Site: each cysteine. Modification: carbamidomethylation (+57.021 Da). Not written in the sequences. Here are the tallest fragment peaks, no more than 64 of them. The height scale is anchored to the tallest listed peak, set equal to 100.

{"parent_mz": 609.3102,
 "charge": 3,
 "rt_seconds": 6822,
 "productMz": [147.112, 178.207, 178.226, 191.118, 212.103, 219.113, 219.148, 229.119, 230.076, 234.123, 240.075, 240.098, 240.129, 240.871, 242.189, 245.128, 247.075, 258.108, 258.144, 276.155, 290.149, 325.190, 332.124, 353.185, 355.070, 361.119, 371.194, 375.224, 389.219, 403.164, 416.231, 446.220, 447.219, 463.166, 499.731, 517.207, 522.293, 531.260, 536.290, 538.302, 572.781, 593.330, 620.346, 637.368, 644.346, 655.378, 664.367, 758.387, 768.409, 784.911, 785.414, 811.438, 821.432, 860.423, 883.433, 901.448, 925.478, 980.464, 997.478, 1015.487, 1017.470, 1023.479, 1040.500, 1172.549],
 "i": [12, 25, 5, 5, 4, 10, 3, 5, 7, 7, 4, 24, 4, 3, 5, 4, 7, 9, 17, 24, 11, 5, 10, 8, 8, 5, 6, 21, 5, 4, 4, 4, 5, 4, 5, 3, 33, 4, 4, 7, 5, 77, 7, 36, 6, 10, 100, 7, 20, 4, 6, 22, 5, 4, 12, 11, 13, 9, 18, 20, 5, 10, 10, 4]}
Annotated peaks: y1 (147.11) | internal FA-CO (191.12) | internal FA (219.11) | internal VE (229.12) | internal DN (230.08) | b2-H2O (240.10) | internal LK (242.19) | internal MD (247.08) | b2 (258.11) | y2-H2O (258.14) | y2 (276.16) | internal FAA (290.15) | b3-H2O (353.19) | internal MDN (361.12) | b3 (371.19) | y3 (375.22) | internal AAFV (389.22) | internal GVMD (403.16) | internal KGVM (416.23) | b9-NH3^2+ (499.73) | y4 (522.29) | b5-H2O (538.30) | b10-H2O^2+ (572.78) | y5 (593.33) | b6-H2O (637.37) | b6 (655.38) | y6 (664.37) | b7-H2O (768.41) | y14^2+ (784.91) | y14^2+ isotope (785.41) | y7 (811.44) | b8-H2O (883.43) | b8 (901.45) | y8 (925.48) | b9-H2O (997.48) | b9 (1015.49) | y9-NH3 (1023.48) | y9 (1040.50)
Peptide: EQLKGVMDNFAAFVEK
P(correct): 0.99
Mods: none
Molecular formula: C82H128N20O25S
Error: +0.4 ppm
Share of listed intensity explained: 80%

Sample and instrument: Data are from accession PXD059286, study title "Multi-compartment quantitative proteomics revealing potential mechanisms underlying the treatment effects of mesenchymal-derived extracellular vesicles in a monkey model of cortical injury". This sample is of Macaca mulatta origin. The sample: material: depleted plasma; health: cortical injury of primary motor cortex; time: 14 days after injury (before second infusion). Enzyme: trypsin. Instrument: Orbitrap Fusion Lumos (fragmentation by HCD).